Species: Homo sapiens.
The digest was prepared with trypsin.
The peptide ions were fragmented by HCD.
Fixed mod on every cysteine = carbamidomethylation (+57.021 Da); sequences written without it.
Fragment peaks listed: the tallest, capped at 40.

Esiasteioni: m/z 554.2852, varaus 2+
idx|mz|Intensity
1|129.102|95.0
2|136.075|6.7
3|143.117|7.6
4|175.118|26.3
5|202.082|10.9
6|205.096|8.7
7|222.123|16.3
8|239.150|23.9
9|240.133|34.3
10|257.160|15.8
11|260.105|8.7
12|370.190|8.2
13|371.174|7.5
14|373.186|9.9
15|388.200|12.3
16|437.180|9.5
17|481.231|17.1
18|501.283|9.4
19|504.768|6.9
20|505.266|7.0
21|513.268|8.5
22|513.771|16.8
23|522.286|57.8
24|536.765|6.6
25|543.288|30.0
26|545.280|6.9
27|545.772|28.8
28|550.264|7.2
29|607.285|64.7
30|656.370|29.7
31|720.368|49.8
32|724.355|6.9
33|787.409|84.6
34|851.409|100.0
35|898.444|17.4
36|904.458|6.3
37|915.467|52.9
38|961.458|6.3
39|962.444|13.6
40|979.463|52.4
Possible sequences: {"KQMLGIM(ox)DR": "99%"}
PTMs: oxidation on M7
Formula: C45H82N14O14S2
Mass error: -1.6 ppm
Source protein: ATP-dependent RNA helicase DHX8 (DHX8, Q14562)
Taxon: Homo sapiens
Fragment ions: 175.118 -> y1, 437.180 -> y3, 550.264 -> y4, 607.285 -> y5, 720.368 -> y6, 851.409 -> y7, 979.463 -> y8, 257.160 -> b2, 388.200 -> b3, 501.283 -> b4, 543.288 -> y5-CH4SO, 656.370 -> y6-CH4SO, 787.409 -> y7-CH4SO, 915.467 -> y8-CH4SO, 961.458 -> y8-H2O, 962.444 -> y8-NH3, 481.231 -> y8-H2O++, 239.150 -> b2-H2O, 240.133 -> b2-NH3, 370.190 -> b3-H2O, 371.174 -> b3-NH3, 522.286 -> precursor-CH4SO++, 545.280 -> precursor-H2O++, 545.772 -> precursor-NH3++, 260.105 -> int QM, 373.186 -> int QML